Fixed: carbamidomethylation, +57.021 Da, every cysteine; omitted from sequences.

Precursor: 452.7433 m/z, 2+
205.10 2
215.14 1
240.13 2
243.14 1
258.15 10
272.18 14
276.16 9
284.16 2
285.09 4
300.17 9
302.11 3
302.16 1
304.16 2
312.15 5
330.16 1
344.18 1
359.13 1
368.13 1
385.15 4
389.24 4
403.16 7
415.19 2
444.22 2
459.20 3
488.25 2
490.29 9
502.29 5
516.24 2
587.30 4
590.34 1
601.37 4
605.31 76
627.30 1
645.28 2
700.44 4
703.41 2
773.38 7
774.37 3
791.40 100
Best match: IWDTIEK 99%
Molecular formula: C42H65N9O13; Error: +2.1 ppm; Share of listed intensity explained: 84%; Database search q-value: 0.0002; Observed mass: 903.472 Da; Order not fixed by the main ion series: E6-K7
Ion assignments:
- y2-H2O, 258.15
- a2, 272.18
- y2, 276.16
- b2, 300.17
- TIE internal, 344.18
- WDT-H2O internal, 385.15
- y3, 389.24
- WDT internal, 403.16
- b3, 415.19
- a4, 488.25
- y4, 490.29
- b4, 516.24
- y5-H2O, 587.30
- y5, 605.31
- y6-H2O, 773.38
- y6-NH3, 774.37
- y6, 791.40

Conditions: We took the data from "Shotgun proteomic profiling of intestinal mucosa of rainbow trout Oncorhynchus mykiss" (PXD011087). The origin of the sample is Oncorhynchus mykiss. Posterior intestinal mucosa scraped, pooled from 3 fish, lysed in urea/thiourea/CHAPS buffer, FASP digestion with trypsin/Lys-C, iRT peptides spiked; microflow C18 LC on TripleTOF 5600+, information-dependent acquisition (Top-40) for library, SWATH for quantification. Conditions of this sample: material: posterior intestinal mucosa; treatment: Yersinia ruckeri biotype 1 (CSF007-82) bath exposure; time: 3 days post exposure; extract: FASP tryptic digest. Protease used: trypsin. MS used: TripleTOF 5600.